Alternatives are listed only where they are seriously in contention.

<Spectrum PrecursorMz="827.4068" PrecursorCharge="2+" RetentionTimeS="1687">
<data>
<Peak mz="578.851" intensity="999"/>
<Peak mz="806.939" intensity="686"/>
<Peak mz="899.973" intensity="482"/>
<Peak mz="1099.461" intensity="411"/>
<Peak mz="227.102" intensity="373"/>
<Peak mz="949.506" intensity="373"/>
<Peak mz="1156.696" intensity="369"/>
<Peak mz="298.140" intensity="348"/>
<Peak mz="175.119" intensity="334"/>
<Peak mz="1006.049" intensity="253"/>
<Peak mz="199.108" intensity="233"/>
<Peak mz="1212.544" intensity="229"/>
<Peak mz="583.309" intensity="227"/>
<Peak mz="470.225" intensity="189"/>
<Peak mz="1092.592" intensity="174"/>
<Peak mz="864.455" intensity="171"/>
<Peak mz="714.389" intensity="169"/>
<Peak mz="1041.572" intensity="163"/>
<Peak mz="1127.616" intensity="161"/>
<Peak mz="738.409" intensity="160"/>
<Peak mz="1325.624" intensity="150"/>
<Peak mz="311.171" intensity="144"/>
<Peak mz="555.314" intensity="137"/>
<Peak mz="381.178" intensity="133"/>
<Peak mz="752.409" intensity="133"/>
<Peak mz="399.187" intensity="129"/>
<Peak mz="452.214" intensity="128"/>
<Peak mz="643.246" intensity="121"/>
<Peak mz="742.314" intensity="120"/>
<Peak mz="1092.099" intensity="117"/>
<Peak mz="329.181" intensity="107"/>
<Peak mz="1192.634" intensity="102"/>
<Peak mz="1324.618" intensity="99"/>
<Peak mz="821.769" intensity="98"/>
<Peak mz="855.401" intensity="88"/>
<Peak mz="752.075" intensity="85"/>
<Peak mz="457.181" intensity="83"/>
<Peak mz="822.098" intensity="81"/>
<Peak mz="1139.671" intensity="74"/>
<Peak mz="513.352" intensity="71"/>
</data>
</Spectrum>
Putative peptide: GASIILGGSNFGC[+71.0371]GSSR
Estimated confidence: long shot, 35%
Other possibilities: none of these (likely, 65%)
Precursor neutral mass: 1652.799 Da
Matched peaks: 175.119 -> y1 | 1099.461 -> y11 | 1212.544 -> y12 | 1325.624 -> y13 | 329.181 -> b4 | 311.171 -> b4-H2O | 738.409 -> b9-H2O

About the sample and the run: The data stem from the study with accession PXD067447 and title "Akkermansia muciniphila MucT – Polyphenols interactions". Organism: Akkermansia muciniphila ATCC BAA-835. Conditions of this sample: strain: MucT (ATCC BAA-835); material: cells; medium: basal medium; treatment: vehicle control; time: 21 h. The digesting enzyme was trypsin. Spectra from Orbitrap Exploris 480, fragmentation method HCD.